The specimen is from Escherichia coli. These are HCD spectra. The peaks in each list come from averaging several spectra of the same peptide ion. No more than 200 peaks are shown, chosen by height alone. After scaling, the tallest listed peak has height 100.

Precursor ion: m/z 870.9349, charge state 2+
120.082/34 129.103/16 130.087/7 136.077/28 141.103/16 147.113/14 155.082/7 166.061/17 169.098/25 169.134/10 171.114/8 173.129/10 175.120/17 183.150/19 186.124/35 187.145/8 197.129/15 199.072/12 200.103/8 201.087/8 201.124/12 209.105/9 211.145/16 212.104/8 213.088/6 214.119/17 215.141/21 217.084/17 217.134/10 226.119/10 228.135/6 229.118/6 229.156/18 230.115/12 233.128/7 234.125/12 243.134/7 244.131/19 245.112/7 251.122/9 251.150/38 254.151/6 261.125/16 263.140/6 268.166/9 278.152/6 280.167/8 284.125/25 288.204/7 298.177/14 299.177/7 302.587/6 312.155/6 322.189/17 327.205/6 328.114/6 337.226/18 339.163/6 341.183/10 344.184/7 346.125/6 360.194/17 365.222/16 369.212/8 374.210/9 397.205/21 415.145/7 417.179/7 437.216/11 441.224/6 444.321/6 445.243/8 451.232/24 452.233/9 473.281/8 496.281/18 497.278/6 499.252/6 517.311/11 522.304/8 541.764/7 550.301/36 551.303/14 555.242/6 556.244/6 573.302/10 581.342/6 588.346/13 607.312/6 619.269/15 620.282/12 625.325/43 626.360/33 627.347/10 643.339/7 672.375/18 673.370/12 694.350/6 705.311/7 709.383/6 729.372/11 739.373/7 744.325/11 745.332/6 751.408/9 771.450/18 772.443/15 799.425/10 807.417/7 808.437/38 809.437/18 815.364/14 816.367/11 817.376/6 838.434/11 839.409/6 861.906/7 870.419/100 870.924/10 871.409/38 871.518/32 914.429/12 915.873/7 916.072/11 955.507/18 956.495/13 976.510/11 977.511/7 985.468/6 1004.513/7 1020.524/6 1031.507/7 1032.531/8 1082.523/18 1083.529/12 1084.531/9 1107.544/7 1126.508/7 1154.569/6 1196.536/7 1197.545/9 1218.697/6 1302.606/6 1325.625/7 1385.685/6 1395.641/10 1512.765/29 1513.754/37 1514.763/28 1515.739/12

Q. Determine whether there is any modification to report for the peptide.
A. Negative.

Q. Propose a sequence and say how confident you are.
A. EVPLSEMFGYATQLR [secure]

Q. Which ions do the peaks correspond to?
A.
120.082  imm. F
136.077  imm. Y
175.120  y1
201.124  a2
229.118  b2
288.204  y2
298.177  a3
517.311  y4
588.346  y5
751.408  y6
808.437  y7
809.437  y7 isotope
955.507  y8
956.495  y8 isotope
1302.606  y11
1325.625  b12
1512.765  y13
1513.754  y13 isotope
1514.763  y13 2nd isotope

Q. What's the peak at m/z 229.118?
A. The peak at m/z 229.118 belongs to b2, i.e. the first 2 residues (EV), charge 1+.

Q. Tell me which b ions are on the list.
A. b2 and b12.

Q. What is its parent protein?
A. Elongation factor G (fusA, P0A6M8), residues 657 to 671.

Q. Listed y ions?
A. y1, y2, y4, y5, y6, y7, y8, y11 and y13.